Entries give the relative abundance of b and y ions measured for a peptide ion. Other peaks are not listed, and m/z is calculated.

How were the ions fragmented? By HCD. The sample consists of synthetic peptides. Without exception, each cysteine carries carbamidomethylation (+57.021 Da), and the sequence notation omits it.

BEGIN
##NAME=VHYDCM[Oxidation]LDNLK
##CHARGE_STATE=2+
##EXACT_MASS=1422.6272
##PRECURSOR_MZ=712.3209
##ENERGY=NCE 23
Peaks
> 147.113,62 "y(1)+"
> 237.135,837 "b(2)+"
> 260.197,32 "y(2)+"
> 374.240,106 "y(3)+"
> 400.198,194 "b(3)+"
> 489.267,37 "y(4)+"
> 515.225,82 "b(4)+"
> 525.705,4 "b(8)++"
> 582.726,28 "b(9)++"
> 594.257,13 "y(9)++"
> 602.351,18 "y(5)+"
> 639.268,48 "b(10)++"
> 662.787,742 "y(10)++"
> 675.255,14 "b(5)+"
> 749.386,16 "y(6)+"
> 822.291,21 "b(6)+"
> 909.417,80 "y(7)+"
> 935.375,32 "b(7)+"
> 1024.444,233 "y(8)+"
> 1050.402,87 "b(8)+"
> 1164.445,61 "b(9)+"
> 1187.507,999 "y(9)+"
> 1277.529,75 "b(10)+"
END

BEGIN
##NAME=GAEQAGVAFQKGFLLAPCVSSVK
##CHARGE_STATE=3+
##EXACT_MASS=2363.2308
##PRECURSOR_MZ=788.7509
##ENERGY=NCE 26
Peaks
> 129.066,73 "b(2)+"
> 147.113,134 "y(1)+"
> 258.108,184 "b(3)+"
> 386.167,96 "b(4)+"
> 388.702,211 "y(7)++"
> 424.221,112 "y(8)++"
> 457.204,124 "b(5)+"
> 514.226,59 "b(6)+"
> 684.331,66 "b(8)+"
> 702.867,111 "b(14)++"
> 759.409,80 "b(15)++"
> 767.427,151 "y(14)++"
> 776.397,999 "y(7)+"
> 840.961,75 "y(15)++"
> 847.434,501 "y(8)+"
> 876.479,323 "y(16)++"
> 926.013,86 "y(17)++"
> 954.524,654 "y(18)++"
> 960.518,348 "y(9)+"
> 990.043,347 "y(19)++"
> 1016.520,107 "b(20)++"
> 1073.602,223 "y(10)+"
> 1277.692,75 "y(12)+"
> 1291.643,69 "b(13)+"
END

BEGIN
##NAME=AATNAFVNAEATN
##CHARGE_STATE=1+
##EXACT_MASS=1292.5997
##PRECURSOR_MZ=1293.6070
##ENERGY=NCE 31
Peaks
> 133.061,74 "y(1)+"
> 143.081,35 "b(2)+"
> 234.108,135 "y(2)+"
> 244.129,58 "b(3)+"
> 305.146,94 "y(3)+"
> 358.172,448 "b(4)+"
> 429.209,999 "b(5)+"
> 576.278,769 "b(6)+"
> 619.268,83 "y(6)+"
> 675.346,504 "b(7)+"
> 718.337,218 "y(7)+"
> 789.389,228 "b(8)+"
> 860.426,572 "b(9)+"
> 865.405,44 "y(8)+"
> 989.469,117 "b(10)+"
> 1060.506,72 "b(11)+"
END

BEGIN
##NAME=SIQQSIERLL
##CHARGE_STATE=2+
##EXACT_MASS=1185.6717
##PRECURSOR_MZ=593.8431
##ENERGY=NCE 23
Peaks
> 132.102,41 "y(1)+"
> 201.123,273 "b(2)+"
> 245.186,131 "y(2)+"
> 329.182,337 "b(3)+"
> 401.287,182 "y(3)+"
> 429.756,18 "y(7)++"
> 457.241,139 "b(4)+"
> 471.754,819 "b(8)++"
> 493.785,999 "y(8)++"
> 528.296,400 "b(9)++"
> 530.330,351 "y(4)+"
> 544.273,107 "b(5)+"
> 550.327,47 "y(9)++"
> 643.414,248 "y(5)+"
> 657.357,46 "b(6)+"
> 730.446,562 "y(6)+"
> 786.399,45 "b(7)+"
> 858.504,652 "y(7)+"
> 942.500,247 "b(8)+"
> 986.563,444 "y(8)+"
> 1055.584,77 "b(9)+"
END

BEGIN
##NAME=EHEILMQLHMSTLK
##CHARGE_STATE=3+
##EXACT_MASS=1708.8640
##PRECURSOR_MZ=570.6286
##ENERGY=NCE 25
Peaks
> 147.113,329 "y(1)+"
> 267.109,631 "b(2)+"
> 358.692,121 "y(6)++"
> 396.151,211 "b(3)+"
> 544.783,268 "y(9)++"
> 566.284,104 "b(9)++"
> 579.317,192 "y(5)+"
> 601.325,565 "y(10)++"
> 622.320,82 "b(5)+"
> 657.867,445 "y(11)++"
> 716.376,476 "y(6)+"
> 722.389,999 "y(12)++"
> 829.460,111 "y(7)+"
> 957.519,121 "y(8)+"
> 994.503,86 "b(8)+"
END

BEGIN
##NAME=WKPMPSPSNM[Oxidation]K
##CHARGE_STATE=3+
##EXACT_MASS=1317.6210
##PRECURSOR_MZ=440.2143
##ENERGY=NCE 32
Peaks
> 147.113,404 "y(1)+"
> 158.094,12 "b(2)++"
> 294.148,154 "y(2)+"
> 296.642,484 "y(5)++"
> 315.182,94 "b(2)+"
> 320.667,33 "b(5)++"
> 340.158,49 "y(6)++"
> 388.684,49 "y(7)++"
> 408.191,164 "y(3)+"
> 412.234,118 "b(3)+"
> 495.223,389 "y(4)+"
> 543.275,148 "b(4)+"
> 566.778,30 "y(10)++"
> 592.276,999 "y(5)+"
> 679.308,139 "y(6)+"
> 776.361,120 "y(7)+"
END

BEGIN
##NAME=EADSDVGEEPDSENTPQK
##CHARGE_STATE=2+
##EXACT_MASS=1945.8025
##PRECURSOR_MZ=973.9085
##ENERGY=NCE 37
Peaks
> 147.113,74 "y(1)+"
> 201.087,113 "b(2)+"
> 275.171,94 "y(2)+"
> 316.114,171 "b(3)+"
> 372.224,999 "y(3)+"
> 473.272,240 "y(4)+"
> 518.173,122 "b(5)+"
> 587.315,112 "y(5)+"
> 803.389,179 "y(7)+"
> 1015.469,624 "y(9)+"
> 1144.512,155 "y(10)+"
> 1330.576,306 "y(12)+"
END

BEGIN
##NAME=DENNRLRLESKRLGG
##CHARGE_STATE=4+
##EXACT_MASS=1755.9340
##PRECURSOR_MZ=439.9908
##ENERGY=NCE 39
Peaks
> 133.061,149 "y(2)+"
> 245.077,68 "b(2)+"
> 246.145,43 "y(3)+"
> 265.674,41 "y(5)++"
> 309.190,342 "y(6)++"
> 402.246,448 "y(4)+"
> 428.933,38 "y(11)+++"
> 430.253,44 "y(8)++"
> 449.728,65 "b(7)++"
> 466.948,193 "y(12)+++"
> 504.606,42 "b(12)+++"
> 504.962,999 "y(13)+++"
> 508.304,111 "y(9)++"
> 530.341,150 "y(5)+"
> 542.301,334 "b(13)+++"
> 547.976,636 "y(14)+++"
> 561.308,40 "b(14)+++"
> 564.846,196 "y(10)++"
> 570.791,54 "b(9)++"
> 617.373,213 "y(6)+"
> 746.416,89 "y(7)+"
> 859.500,64 "y(8)+"
END

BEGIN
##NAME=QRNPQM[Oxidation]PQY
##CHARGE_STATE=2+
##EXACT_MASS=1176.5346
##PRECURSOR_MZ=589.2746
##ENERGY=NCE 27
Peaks
> 182.081,35 "y(1)+"
> 285.167,109 "b(2)+"
> 310.140,36 "y(2)+"
> 312.664,31 "b(5)++"
> 386.182,155 "b(6)++"
> 399.210,116 "b(3)+"
> 407.193,999 "y(3)+"
> 434.708,70 "b(7)++"
> 496.263,12 "b(4)+"
> 498.738,237 "b(8)++"
> 554.228,101 "y(4)+"
> 624.321,179 "b(5)+"
> 682.286,5 "y(5)+"
> 771.357,906 "b(6)+"
> 779.339,53 "y(6)+"
> 868.409,5 "b(7)+"
> 893.382,44 "y(7)+"
> 996.468,17 "b(8)+"
> 1049.483,6 "y(8)+"
END

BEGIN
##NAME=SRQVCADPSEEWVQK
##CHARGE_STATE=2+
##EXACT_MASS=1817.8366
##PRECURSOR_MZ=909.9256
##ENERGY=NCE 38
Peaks
> 147.113,50 "y(1)+"
> 244.140,31 "b(2)+"
> 275.171,77 "y(2)+"
> 374.240,58 "y(3)+"
> 409.185,17 "b(7)++"
> 471.267,54 "b(4)+"
> 501.227,20 "b(9)++"
> 560.319,37 "y(4)+"
> 565.748,19 "b(10)++"
> 630.270,34 "b(11)++"
> 631.298,37 "b(5)+"
> 702.335,43 "b(6)+"
> 723.309,25 "b(12)++"
> 772.844,19 "b(13)++"
> 817.362,999 "b(7)+"
> 1001.447,40 "b(9)+"
> 1002.489,43 "y(8)+"
> 1130.490,91 "b(10)+"
> 1259.532,405 "b(11)+"
> 1445.611,55 "b(12)+"
> 1544.680,26 "b(13)+"
END